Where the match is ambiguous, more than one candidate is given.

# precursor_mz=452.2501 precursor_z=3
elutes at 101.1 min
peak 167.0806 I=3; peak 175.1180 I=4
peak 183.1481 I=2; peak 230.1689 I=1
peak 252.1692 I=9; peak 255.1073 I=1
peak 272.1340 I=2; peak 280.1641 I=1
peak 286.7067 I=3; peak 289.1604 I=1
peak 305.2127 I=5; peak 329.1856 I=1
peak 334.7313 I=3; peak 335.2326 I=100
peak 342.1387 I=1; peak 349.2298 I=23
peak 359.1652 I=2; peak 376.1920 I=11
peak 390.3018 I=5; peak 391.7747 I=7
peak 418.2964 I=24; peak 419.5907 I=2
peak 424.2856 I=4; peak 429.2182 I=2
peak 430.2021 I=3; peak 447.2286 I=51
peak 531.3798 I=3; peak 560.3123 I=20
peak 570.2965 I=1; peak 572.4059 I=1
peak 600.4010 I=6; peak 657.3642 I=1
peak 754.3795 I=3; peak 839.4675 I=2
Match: (tmtpro)-LLS(ph)PIASNR
Confidence: very high, 99%
Modifications: a TMTpro tag on the N-terminus and phosphorylation on S3; Chemical formula: C50[13C]7H101N14[15N]2O19P; Theoretical neutral mass: 1353.7342 Da; Error: -4.2 ppm; Observed mass: 1353.728 Da; Order taken from the database: none
Fragment matches: 175.1180 is y1; 272.1340 is y2-NH3; 289.1604 is y2; 305.2127 is intact tag; 329.1856 is y6++; 359.1652 is y3-NH3; 376.1920 is y3; 390.3018 is a1; 418.2964 is b1; 419.5907 is precursor-H3PO4+++; 429.2182 is y4-H2O; 430.2021 is y4-NH3; 447.2286 is y4; 531.3798 is b2; 560.3123 is y5; 600.4010 is b3-H3PO4; 657.3642 is y6; 839.4675 is y8-H3PO4

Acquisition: Recorded for this sample: fraction: 5. Cleaved with trypsin. Fragmentation technique: HCD.